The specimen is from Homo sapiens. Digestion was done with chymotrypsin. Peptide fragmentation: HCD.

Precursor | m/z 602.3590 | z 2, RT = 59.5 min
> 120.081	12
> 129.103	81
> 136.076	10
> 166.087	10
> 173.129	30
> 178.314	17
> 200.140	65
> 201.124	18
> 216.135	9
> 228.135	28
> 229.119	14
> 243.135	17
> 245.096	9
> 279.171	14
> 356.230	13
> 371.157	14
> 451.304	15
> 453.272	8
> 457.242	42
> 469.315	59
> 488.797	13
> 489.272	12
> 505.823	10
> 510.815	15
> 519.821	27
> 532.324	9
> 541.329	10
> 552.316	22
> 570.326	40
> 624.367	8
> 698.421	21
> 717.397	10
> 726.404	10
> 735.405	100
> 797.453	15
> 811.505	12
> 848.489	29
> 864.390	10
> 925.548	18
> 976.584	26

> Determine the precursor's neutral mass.
1202.703 Da, which is the difference m/z − 1.00728 multiplied by 2.

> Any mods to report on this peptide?
No, nothing to report.

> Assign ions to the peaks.
166.087 is y1 +F, 279.171 is y2 +I, 735.405 is y7, 848.489 is y8 +L, 976.584 is y9 +K, 488.797 is y9(2+), 228.135 is b2 +NI, 356.230 is b3 +K, 469.315 is b4 +L, 797.453 is b8, 925.548 is b9 +K, 519.821 is b10(2+) +I, 717.397 is y7-H2O, 451.304 is b4-H2O, 510.815 is b10-H2O(2+), 200.140 is a2, 216.135 is internal SK, 457.242 is internal PGSSK, 570.326 is internal PGSSKI, 120.081 is immonium F

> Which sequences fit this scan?
NIKLPGSSKIF (confident, 99%)

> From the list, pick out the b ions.
b2, b3, b4, b8, b9 and b10.